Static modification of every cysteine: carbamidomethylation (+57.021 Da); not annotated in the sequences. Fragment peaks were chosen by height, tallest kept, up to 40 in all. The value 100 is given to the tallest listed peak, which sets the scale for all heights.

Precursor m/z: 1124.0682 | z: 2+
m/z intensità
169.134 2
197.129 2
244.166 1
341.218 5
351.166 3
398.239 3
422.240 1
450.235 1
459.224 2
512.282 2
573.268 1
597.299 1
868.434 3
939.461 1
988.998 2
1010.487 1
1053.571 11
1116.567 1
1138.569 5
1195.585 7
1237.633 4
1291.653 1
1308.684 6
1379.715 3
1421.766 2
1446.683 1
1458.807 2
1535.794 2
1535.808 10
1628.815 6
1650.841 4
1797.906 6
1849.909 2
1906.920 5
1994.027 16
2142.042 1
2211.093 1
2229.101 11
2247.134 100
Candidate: N[Ammonia-loss]GVPVFDNLAVNRPCVNGPPK (70%)
Neutral mass: 2246.122 Da
Peak assignments:
y2 244.166
y3 341.218
y4 398.239
y5 512.282
y8 868.434
y10 1138.569
y12 1308.684
y13 1421.766
y14 1535.808
y15 1650.841
y16 1797.906
y18 1994.027
b4 351.166
b5 450.235
b6 597.299
b9 939.461
b10 1010.487
b13 1379.715
b17 1849.909
b18 1906.920
y12-17 1291.653
y18-17^2+ 988.998
a5 422.240
prec 2247.134
internal PVFD 459.224
internal PVFDN 573.268

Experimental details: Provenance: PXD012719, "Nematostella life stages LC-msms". Sample species: Nematostella vectensis. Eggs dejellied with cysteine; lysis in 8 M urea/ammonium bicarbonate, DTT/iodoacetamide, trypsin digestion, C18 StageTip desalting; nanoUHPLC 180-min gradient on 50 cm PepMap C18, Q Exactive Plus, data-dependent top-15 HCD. Protein digestion was performed with trypsin. Fragment m/z values are singly charged equivalents where a charge could be assigned, and as recorded otherwise.